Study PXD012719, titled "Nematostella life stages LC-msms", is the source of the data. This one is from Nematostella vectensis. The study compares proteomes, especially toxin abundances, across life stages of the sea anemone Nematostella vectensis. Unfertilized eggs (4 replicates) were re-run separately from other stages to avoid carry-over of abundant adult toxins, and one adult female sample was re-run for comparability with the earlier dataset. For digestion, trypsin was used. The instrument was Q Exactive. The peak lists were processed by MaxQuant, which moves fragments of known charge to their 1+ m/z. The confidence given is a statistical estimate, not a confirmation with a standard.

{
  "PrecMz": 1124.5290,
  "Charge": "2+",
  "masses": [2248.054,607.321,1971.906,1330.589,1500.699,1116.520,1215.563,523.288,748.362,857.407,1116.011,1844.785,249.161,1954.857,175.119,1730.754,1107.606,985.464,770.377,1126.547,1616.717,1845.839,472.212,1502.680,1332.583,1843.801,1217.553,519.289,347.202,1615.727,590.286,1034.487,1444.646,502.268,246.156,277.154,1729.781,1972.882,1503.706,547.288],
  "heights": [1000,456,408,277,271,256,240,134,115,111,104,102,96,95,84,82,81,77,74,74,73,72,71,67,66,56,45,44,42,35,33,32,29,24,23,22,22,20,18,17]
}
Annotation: 175.119 -> y1, 246.156 -> y2, 347.202 -> y3, 607.321 -> y5, 770.377 -> y6, 857.407 -> y7, 985.464 -> y8, 1215.563 -> y10, 1330.589 -> y11, 1500.699 -> y13, 1615.727 -> y14, 1729.781 -> y15, 1843.801 -> y16, 1971.906 -> y17, 277.154 -> b2, 519.289 -> b4, 748.362 -> b6, 590.286 -> y5-NH3, 1954.857 -> y17-NH3, 1034.487 -> y18-NH3²⁺, 502.268 -> b4-NH3, 1116.520 -> b10-H2O, 249.161 -> a2, 1116.011 -> p-NH3²⁺, 2248.054 -> p, 472.212 -> internal KNND
Candidate: YIKNNDGIDTEQSYPYTAR - 99%
Modifications: none | Formula: C98H146N26O35 | Mass error: -0.4 ppm | Matched intensity: 82% | Bond coverage: 14 of 18 | Protein: Cathepsin L (NEMVEDRAFT_v1g180651, A7RPY5) | Neutral mass: 2247.043 Da